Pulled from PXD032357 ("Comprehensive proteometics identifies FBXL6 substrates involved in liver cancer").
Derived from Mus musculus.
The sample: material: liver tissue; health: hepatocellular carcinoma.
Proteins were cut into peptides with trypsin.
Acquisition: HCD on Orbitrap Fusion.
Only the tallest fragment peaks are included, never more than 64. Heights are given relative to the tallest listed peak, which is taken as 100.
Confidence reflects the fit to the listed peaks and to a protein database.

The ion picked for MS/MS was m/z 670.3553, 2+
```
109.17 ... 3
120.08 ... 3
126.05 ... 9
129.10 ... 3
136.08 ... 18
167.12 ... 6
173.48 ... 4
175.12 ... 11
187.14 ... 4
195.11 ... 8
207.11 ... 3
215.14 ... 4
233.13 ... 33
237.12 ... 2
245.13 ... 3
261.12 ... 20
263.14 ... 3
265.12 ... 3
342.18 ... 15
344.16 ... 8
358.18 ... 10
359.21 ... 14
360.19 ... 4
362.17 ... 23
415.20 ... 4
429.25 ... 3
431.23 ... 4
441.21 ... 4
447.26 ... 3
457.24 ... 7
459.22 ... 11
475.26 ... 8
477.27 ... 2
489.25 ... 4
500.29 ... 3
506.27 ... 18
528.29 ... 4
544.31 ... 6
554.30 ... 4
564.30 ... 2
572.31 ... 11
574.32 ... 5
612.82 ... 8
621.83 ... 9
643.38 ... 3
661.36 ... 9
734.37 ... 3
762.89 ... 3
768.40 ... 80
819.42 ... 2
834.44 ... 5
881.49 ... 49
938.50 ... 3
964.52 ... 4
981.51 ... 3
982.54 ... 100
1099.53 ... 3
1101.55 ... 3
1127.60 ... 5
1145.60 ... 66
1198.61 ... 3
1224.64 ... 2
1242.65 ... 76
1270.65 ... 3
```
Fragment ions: 120.08 (Imm-F), 136.08 (Imm-Y), 167.12 (a2), 175.12 (y1), 187.14 (internal-TI-CO), 195.11 (b2), 215.14 (internal-TI), 233.13 (internal-PY-CO), 237.12 (internal-YT-CO), 245.13 (y2-NH3), 261.12 (internal-PY), 263.14 (internal-VY), 265.12 (internal-YT), 342.18 (y3-NH3), 344.16 (internal-PYT-H2O), 358.18 (b3), 359.21 (y3), 362.17 (internal-PYT), 431.23 (a4), 441.21 (b4-H2O), 459.22 (b4), 475.26 (internal-PYTI), 477.27 (internal-YTIV), 489.25 (y4-NH3), 506.27 (y4), 544.31 (a5), 554.30 (b5-H2O), 564.30 (y9-H2O 2+), 572.31 (b5), 574.32 (internal-PYTIV), 612.82 (y10-H2O 2+), 621.83 (y10 2+), 661.36 (parent-H2O 2+), 768.40 (y6), 834.44 (b7), 881.49 (y7), 964.52 (y8-H2O), 981.51 (b8), 982.54 (y8), 1127.60 (y9-H2O), 1145.60 (y9), 1224.64 (y10-H2O), 1242.65 (y10)
Putative IDs:
- PPYTIVYFPSR: 0.99
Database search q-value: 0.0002
Protein: Glutathione S-transferase (Gstp3, Q8VC73)
Position in protein: 2-12
Taxon: Mus musculus
Order not fixed by the main ion series: V6-Y7, P9-S10